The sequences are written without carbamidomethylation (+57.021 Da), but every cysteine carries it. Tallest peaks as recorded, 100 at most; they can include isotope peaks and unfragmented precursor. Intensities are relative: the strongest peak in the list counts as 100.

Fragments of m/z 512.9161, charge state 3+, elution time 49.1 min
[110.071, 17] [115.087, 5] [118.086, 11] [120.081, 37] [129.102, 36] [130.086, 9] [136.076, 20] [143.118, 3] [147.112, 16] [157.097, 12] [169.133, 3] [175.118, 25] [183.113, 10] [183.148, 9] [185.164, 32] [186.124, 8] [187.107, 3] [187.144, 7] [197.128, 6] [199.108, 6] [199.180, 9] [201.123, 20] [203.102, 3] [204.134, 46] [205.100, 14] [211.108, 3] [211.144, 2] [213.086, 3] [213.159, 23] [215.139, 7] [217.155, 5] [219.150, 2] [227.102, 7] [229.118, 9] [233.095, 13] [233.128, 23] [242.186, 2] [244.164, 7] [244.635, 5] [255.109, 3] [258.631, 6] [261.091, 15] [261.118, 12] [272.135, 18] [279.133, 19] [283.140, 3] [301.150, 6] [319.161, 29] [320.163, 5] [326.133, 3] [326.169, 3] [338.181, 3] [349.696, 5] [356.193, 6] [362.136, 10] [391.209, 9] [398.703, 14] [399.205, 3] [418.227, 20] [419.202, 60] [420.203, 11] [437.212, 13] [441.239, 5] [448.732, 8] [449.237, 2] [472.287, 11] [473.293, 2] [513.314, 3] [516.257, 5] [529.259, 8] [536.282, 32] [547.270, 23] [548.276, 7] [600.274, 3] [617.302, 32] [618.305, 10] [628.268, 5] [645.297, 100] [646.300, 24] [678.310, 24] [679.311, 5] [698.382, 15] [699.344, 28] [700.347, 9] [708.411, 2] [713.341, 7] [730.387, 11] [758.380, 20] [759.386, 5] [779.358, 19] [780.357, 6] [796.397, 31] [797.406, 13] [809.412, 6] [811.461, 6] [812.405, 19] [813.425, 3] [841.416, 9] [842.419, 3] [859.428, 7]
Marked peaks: 147.112 = y1+ +K, 204.134 = y2+ +G, 319.161 = y3+ +D, 418.227 = y4+ +V, 547.270 = y5+ +E, 678.310 = y6+ +M, 779.358 = y7+ +T, 272.135 = b2+ +RD, 419.202 = b3+ +F, 516.257 = b4+ +P, 258.631 = b4++, 645.297 = b5+ +E, 758.380 = b6+ +L, 859.428 = b7+ +T, 129.102 = y1-H2O+, 130.086 = y1-NH3+, 186.124 = y2-H2O+, 187.107 = y2-NH3+, 301.150 = y3-H2O+, 529.259 = y5-H2O+, 255.109 = b2-NH3+, 628.268 = b5-NH3+, 841.416 = b7-H2O+, 391.209 = a3+, 617.302 = a5+, 730.387 = a6+, 187.144 = LT-CO internal, 197.128 = LT-H2O internal, 199.108 = PE-CO internal, 201.123 = EV-CO internal, 205.100 = TM-CO internal, 211.108 = EV-H2O internal, 215.139 = LT internal, 227.102 = PE internal, 229.118 = EV internal, 233.095 = TM internal, 261.091 = ME internal, 362.136 = TME internal, 120.081 = F immonium, 320.163 = y3+ 13C, 420.203 = b3+ 13C, 548.276 = y5+ 13C, 618.305 = a5+ 13C, 646.300 = b5+ 13C, 679.311 = y6+ 13C, 759.386 = b6+ 13C, 780.357 = y7+ 13C, 842.419 = b7-H2O+ 13C
Call: RDFPELTMEVDGK
Confidence in the match: 99%
Elemental formula: C66H105N17O23S
From protein: V-type proton ATPase catalytic subunit A (ATP6V1A, P38606)
Position in protein: 289-301
Species: Homo sapiens
Measured neutral mass: 1535.726 Da

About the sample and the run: Source species: Homo sapiens. Conditions of this sample: clinical group: rheumatoid arthritis; material: CD14+ monocytes; treatment: tocilizumab; time: 4 months; method: LC-MS/MS Q Exactive. Fragmentation mode: HCD.